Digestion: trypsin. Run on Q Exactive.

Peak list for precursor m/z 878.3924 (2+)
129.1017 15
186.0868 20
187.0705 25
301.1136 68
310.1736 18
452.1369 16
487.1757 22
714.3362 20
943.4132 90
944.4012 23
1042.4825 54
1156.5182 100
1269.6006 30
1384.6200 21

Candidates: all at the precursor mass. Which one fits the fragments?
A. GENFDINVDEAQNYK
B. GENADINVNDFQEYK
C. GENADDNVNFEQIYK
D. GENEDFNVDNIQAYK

GENADINVNDFQEYK, option B. Count of matched b and y ions: 3 for A, 10 for B, 6 for C and 3 for D.

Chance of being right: 0.99
Interpreted peaks:
y2	310.1736
y5	714.3362
y7	943.4132
y8	1042.4825
y9	1156.5182
y10	1269.6006
y11	1384.6200
b2	187.0705
b3	301.1136
b5	487.1757
y1-H2O	129.1017
int NA	186.0868